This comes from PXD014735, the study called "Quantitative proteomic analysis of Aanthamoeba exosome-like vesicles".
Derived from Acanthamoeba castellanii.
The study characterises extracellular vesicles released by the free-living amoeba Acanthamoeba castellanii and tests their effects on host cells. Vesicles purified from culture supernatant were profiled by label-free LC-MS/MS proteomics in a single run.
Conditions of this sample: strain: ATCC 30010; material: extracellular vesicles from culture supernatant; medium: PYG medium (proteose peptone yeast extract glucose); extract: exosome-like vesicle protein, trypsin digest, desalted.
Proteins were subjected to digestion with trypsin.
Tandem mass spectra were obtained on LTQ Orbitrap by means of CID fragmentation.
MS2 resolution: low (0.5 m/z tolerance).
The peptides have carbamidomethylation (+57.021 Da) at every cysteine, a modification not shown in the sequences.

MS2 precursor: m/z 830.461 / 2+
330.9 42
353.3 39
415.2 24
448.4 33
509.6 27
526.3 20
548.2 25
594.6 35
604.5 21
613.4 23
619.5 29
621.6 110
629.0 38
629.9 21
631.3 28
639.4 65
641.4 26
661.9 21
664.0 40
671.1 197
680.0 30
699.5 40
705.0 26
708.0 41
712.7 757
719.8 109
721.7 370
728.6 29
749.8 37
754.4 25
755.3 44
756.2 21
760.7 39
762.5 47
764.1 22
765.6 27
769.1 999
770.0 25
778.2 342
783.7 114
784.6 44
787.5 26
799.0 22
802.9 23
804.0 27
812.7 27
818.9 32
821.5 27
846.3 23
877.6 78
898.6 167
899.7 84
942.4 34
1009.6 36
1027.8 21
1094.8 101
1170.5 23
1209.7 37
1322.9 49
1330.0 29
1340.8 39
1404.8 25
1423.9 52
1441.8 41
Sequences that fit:
  RVPVFALDPVM[+15.9949]VTIS, 98%
PTMs: oxidation on M11; Molecular formula: C76H126N18O21S; Calculated monoisotopic mass: 1658.9066 Da; Protein's organism: Acanthamoeba castellanii; Observed mass: 1658.907 Da; Termini: one end was not made by the enzyme
Assignments:
m/z 762.5: y7
m/z 877.6: y8
m/z 353.3: b3
m/z 783.7: b7
m/z 898.6: b8
m/z 1094.8: b10
m/z 621.6: b11++
m/z 1340.8: b12
m/z 671.1: b12++
m/z 1441.8: b13
m/z 721.7: b13++
m/z 778.2: b14++
m/z 765.6: b7-H2O
m/z 1322.9: b12-H2O
m/z 1423.9: b13-H2O
m/z 712.7: b13-H2O++
m/z 769.1: b14-H2O++
m/z 784.6: b7 isotope
m/z 899.7: b8 isotope